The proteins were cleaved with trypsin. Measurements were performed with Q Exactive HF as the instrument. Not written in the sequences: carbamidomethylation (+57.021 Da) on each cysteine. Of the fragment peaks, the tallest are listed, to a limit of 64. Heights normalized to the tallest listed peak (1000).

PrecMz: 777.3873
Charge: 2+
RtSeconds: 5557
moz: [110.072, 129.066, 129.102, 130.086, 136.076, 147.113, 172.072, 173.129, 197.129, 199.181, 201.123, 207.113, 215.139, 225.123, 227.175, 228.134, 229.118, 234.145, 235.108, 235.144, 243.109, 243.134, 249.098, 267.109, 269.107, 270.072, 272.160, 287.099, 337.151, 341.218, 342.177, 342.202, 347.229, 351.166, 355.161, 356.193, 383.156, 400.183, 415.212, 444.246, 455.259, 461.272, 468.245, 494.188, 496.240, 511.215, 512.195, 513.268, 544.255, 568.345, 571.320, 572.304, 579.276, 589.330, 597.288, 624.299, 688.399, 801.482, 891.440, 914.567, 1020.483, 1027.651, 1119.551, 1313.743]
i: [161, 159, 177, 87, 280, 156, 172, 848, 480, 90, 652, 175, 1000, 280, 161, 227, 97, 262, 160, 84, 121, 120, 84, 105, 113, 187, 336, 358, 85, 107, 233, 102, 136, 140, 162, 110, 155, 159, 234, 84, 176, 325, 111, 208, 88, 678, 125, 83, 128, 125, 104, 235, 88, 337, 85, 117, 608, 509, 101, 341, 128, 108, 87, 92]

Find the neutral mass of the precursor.
From (m/z − 1.00728) × 2 we get 1552.760 Da.

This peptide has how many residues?
The peptide has 13 residues.

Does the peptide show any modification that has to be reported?
No modification to report.

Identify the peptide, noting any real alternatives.
TVAYVESFIEHMK
Confidence: near certain, 99%

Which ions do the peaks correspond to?
a2 (173.13), b2 (201.12), b3 (272.16), imm(Y) (136.08), y3 (415.21), y1-H2O (129.10), imm(H) (110.07), y1 (147.11), y4 (544.26), y8 (1020.48), y7 (891.44), y9 (1119.55), y1-NH3 (130.09)

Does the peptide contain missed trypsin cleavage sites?
Missed sites: 0.